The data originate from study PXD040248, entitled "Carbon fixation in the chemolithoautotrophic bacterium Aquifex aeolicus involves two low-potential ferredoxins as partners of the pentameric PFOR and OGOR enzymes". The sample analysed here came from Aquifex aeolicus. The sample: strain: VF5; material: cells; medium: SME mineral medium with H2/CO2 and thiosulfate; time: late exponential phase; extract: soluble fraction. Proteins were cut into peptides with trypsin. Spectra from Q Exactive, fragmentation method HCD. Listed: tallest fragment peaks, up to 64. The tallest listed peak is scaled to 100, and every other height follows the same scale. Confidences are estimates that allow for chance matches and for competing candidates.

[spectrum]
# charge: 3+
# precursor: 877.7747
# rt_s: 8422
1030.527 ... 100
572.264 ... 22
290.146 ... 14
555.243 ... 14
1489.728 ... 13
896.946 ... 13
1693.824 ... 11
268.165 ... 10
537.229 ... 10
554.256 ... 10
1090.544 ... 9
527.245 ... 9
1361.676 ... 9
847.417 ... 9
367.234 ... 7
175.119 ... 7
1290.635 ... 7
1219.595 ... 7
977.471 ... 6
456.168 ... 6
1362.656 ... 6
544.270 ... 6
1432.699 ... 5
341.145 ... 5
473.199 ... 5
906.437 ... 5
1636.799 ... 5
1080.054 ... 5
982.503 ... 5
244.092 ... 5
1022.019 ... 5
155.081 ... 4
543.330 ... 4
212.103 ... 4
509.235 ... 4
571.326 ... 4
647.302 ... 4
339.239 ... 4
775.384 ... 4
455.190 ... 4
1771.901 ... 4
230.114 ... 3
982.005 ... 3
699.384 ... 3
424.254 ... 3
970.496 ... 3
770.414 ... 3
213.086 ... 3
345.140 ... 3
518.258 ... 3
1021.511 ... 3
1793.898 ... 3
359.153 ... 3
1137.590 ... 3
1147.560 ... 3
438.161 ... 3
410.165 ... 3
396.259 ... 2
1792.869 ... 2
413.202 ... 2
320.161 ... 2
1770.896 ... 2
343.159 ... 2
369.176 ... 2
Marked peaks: y1 at 175.119, y2 at 290.146, y4 at 518.258, y5 at 647.302, y6 at 775.384, y7 at 906.437, y8 at 977.471, y9 at 1090.544, y10 at 1219.595, y11 at 1290.635, y12 at 1361.676, y13 at 1432.699, y14 at 1489.728, y15 at 1636.799, y16 at 1693.824, y16(2+) at 847.417, y17 at 1792.869, y17(2+) at 896.946, y19(2+) at 982.005, y20(2+) at 1030.527, y21(2+) at 1080.054, b3 at 230.114, b4 at 359.153, b5 at 473.199, b6 at 572.264, y20-H2O(2+) at 1021.511, y20-NH3(2+) at 1022.019, b3-H2O at 212.103, b4-H2O at 341.145, b5-H2O at 455.190, b5-NH3 at 456.168, b6-H2O at 554.256, b6-NH3 at 555.243, a6 at 544.270, int PG at 155.081, int EN at 244.092, int PGI at 268.165, int ENV at 343.159, int TEN at 345.140, int VPGI at 367.234, int PGIVG at 424.254, int PGIVGF at 571.326, y19(2+)+i at 982.503
Proposed peptides:
1) AGTENVPGIVGFGAAAELAMKELDDR | 99%
Modifications: none | Intensity explained: 83% | Source protein: cysteine desulfurase (nifS2, O66947) | Observed mass: 2630.302 Da | Stretches of unproven order: A1-T3, G8-I9, L23-D24